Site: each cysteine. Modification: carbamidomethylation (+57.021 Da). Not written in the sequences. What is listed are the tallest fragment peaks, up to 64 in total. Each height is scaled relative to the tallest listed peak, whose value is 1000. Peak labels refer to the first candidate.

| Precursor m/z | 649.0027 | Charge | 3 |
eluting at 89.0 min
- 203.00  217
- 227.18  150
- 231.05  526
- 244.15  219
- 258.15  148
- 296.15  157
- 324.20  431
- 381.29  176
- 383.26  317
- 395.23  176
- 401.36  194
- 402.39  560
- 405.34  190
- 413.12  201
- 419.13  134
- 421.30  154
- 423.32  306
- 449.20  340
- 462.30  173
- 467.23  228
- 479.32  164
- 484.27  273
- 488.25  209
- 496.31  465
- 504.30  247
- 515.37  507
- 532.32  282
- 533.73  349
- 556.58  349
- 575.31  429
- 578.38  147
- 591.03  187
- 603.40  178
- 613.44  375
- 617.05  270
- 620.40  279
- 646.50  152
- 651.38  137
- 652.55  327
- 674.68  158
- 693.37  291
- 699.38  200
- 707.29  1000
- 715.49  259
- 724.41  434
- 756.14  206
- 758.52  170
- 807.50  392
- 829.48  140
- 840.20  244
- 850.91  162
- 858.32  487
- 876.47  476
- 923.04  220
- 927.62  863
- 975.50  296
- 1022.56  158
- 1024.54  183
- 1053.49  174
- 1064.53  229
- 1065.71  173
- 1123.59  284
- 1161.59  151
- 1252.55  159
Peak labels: y4 at 402.39; y5 +I at 515.37; y7 +SL at 715.49; y9 +PD at 927.62; y10 +H at 1064.53; y13²⁺ +PHD at 707.29; y15²⁺ +SL at 807.50; y16²⁺ +T at 858.32; b2 +TE at 231.05; b4 +TS at 419.13; b5 +L at 532.32; y10 iso1 at 1065.71
Candidates: {"TETSLPHDHPDSLIGVAR": "confident, 99%"}
Mods: none | Elemental formula: C83H133N25O29 | Monoisotopic mass: 1943.9701 Da | Precursor mass error: +8.3 ppm | Intensity explained: 30% | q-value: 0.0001

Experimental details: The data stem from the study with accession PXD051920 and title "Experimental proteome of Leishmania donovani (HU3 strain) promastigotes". Organism: Leishmania donovani. Deep proteome profiling of Leishmania donovani HU3 promastigotes used for proteogenomic re-annotation of the genome, including new protein-coding genes, N-terminal extensions and post-translational modifications. A single cultured sample was digested by different procedures (S-Trap or in-gel, trypsin or chymotrypsin) and analysed by LC-MS/MS; there are no experimental groups. Proteins were proteolysed with trypsin. Source instrument: LTQ Orbitrap Velos. Low-resolution MS/MS; allow 0.5 m/z on fragment masses.